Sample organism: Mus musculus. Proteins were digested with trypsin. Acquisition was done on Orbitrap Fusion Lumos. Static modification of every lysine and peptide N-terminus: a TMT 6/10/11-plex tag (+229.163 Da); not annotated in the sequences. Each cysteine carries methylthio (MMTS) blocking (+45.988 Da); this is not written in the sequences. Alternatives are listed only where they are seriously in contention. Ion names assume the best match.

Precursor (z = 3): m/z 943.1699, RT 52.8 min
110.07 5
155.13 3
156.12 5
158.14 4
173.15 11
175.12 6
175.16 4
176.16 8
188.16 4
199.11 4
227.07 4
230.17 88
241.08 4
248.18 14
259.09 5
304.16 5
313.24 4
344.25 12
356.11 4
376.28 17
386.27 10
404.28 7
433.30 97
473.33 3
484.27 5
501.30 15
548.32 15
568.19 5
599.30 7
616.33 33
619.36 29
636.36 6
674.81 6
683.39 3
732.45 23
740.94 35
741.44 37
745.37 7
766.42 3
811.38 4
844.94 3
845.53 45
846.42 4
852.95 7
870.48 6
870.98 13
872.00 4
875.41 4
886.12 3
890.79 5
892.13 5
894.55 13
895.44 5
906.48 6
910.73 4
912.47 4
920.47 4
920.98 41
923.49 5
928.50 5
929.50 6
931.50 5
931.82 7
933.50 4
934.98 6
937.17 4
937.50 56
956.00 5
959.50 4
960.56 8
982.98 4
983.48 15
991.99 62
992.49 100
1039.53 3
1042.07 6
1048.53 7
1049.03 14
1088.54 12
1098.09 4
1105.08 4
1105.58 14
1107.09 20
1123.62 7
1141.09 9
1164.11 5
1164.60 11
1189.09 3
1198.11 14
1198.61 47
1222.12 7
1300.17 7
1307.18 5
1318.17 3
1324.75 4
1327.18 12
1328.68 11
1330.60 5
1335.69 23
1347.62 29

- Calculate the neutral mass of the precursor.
  The neutral mass is 2826.488 Da, from (m/z − 1.00728) × 3.

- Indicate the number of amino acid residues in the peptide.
  19 residues in total.

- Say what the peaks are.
  230.17 -> intact tag | 376.28 -> y(1) | 386.27 -> b(1) | 433.30 -> y(2) | 484.27 -> b(2)-NH3 | 501.30 -> b(2) | 548.32 -> y(3) | 599.30 -> b(3)-NH3 | 616.33 -> b(3) | 619.36 -> y(4) | 636.36 -> int DKY | 732.45 -> y(5) | 740.94 -> y(9)(2+) | 741.44 -> y(9)(2+)+i | 745.37 -> b(4) | 845.53 -> y(6) | 846.42 -> b(5) | 852.95 -> b(11)(2+) | 870.48 -> y(12)(2+) | 870.98 -> y(12)(2+)+i | 931.50 -> a(6) | 937.17 -> parent-H2O(3+) | 937.50 -> parent-NH3(3+) | 959.50 -> b(6) | 960.56 -> y(7) | 982.98 -> b(13)-H2O(2+) | 983.48 -> b(13)-NH3(2+) | 991.99 -> b(13)(2+) | 992.49 -> b(13)(2+)+i | 1039.53 -> b(14)-H2O(2+) | 1042.07 -> y(15)(2+) | 1048.53 -> b(14)(2+) | 1049.03 -> b(14)(2+)+i | 1088.54 -> b(7) | 1098.09 -> y(16)-NH3(2+) | 1105.08 -> b(15)(2+) | 1123.62 -> y(8) | 1164.11 -> y(17)(2+) | 1164.60 -> y(17)(2+)+i | 1189.09 -> b(17)-H2O(2+) | 1198.11 -> b(17)(2+) | 1330.60 -> b(10)-NH3 | 1347.62 -> b(10)

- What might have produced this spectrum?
  RDDQ(+0.98)TLESGDKYDIIADGK
Estimated probability: 0.99

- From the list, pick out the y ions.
  y1, y2, y3, y4, y5, y6, y7, y8, y9, y12, y15 and y17.

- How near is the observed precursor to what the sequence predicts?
  The error is +0.8 ppm relative to the theoretical m/z of 943.1691.

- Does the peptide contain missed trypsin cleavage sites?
  Yes, 2; the enzyme did not cut after R1 and K11.

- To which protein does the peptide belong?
  Titin (Ttn, A2ASS6), residues 14375 to 14393.